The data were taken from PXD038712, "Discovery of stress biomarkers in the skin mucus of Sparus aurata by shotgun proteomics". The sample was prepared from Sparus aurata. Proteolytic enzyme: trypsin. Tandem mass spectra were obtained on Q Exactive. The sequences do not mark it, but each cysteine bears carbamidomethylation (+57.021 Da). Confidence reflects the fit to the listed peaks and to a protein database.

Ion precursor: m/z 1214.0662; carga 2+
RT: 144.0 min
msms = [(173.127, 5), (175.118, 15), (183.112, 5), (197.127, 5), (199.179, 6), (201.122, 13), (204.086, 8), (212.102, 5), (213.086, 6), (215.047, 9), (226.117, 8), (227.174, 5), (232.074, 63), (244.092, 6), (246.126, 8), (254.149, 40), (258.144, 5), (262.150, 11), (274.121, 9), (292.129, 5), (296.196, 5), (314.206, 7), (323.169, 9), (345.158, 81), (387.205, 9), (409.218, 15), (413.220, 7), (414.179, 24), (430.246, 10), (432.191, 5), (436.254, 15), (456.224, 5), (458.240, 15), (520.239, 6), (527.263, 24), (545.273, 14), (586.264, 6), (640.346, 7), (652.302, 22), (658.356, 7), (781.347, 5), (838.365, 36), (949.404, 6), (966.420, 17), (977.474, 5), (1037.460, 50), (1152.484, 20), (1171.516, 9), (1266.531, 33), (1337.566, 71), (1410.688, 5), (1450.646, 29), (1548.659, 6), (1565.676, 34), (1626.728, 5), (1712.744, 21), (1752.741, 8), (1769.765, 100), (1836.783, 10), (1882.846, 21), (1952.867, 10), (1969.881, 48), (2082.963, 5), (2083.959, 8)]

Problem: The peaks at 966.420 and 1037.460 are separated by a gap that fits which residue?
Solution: Spacing 71.040 -> alanine (A), residue mass 71.037.

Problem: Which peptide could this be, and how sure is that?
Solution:
- ACLISLGFDIANDAQGENEFSR: confident

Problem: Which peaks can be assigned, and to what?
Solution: int(IS-CO) (173.13), y1 (175.12), int(IS-H2O) (183.11), int(LI-CO) (199.18), int(IS) (201.12), int(LI) (227.17), b2 (232.07), int(EN) (244.09), int(CL-CO) (246.13), int(SLG) (258.14), y2 (262.15), int(CL) (274.12), int(LIS-H2O) (296.20), int(LIS) (314.21), b3 (345.16), int(CLI) (387.21), y3 (409.22), a4 (430.25), b4 (458.24), b5-H2O (527.26), b5 (545.27), b6-H2O (640.35), y5 (652.30), b6 (658.36), y6 (781.35), y7 (838.37), y8-NH3 (949.40), y8 (966.42), b9 (977.47), y9 (1037.46), y10 (1152.48), y11 (1266.53), y12 (1337.57), y13 (1450.65), y14-NH3 (1548.66), y14 (1565.68), y15 (1712.74), y16-NH3 (1752.74), y16 (1769.77), y17 (1882.85), y18-NH3 (1952.87), y18 (1969.88), y19 (2082.96), y19 13C (2083.96)

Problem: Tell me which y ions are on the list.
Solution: y1, y2, y3, y5, y6, y7, y8, y9, y10, y11, y12, y13, y14, y15, y16, y17, y18 and y19.

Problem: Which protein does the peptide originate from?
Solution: Actinin, alpha 1 (ACTN1, A0A671YCD7), residues 780 to 801.

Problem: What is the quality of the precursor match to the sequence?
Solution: The calculated m/z is 1214.0659, so the error is +0.3 ppm.

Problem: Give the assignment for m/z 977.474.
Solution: The peak at m/z 977.474 belongs to b9, i.e. the first 9 residues (ACLISLGFD), charge 1+.